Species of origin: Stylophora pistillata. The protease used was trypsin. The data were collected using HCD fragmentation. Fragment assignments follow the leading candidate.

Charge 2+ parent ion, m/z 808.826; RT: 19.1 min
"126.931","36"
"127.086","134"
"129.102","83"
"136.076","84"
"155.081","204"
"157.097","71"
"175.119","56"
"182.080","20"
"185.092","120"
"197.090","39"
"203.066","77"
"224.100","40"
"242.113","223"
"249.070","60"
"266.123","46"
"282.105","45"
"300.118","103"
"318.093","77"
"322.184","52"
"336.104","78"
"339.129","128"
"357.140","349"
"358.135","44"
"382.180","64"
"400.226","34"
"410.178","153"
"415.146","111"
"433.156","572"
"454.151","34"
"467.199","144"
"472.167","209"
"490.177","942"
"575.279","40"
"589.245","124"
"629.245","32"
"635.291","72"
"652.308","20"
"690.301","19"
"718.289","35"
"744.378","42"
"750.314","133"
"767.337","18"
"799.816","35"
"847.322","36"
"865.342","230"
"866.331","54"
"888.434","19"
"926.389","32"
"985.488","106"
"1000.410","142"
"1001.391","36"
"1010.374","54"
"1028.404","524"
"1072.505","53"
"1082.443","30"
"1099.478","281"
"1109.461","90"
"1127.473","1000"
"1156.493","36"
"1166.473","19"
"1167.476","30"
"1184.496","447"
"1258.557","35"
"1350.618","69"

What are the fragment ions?
- 127.086: int(GP-CO)
- 129.102: int(VG-CO)
- 136.076: immonium Y
- 155.081: int(GP)
- 157.097: int(VG)
- 185.092: int(PS)
- 203.066: int(SD)
- 224.100: int(GPS-H2O)
- 242.113: int(GPS)
- 249.070: y2
- 266.123: int(AHG)
- 300.118: int(PSD)
- 318.093: y3-H2O
- 336.104: y3
- 357.140: int(GPSD)
- 382.180: a4
- 410.178: b4
- 415.146: y4-H2O
- 433.156: y4
- 467.199: b5
- 472.167: y5-H2O
- 490.177: y5
- 589.245: y6
- 635.291: b7
- 750.314: b8
- 799.816: prec-H2O 2+
- 865.342: b9
- 1000.410: a10
- 1028.404: b10
- 1099.478: a11
- 1109.461: b11-H2O
- 1127.473: b11
- 1156.493: a12
- 1167.476: b12-NH3
- 1184.496: b12

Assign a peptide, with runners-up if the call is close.
SNAHGPADDYVGPSDD, probability 99%

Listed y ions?
y2, y3, y4, y5 and y6.

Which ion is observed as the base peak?
The m/z 1127.473 peak is b11, meaning the first 11 residues (SNAHGPADDYV), charge 1+.

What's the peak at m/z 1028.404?
At m/z 1028.404 the ion is b10, which denotes the first 10 residues (SNAHGPADDY), charge 1+.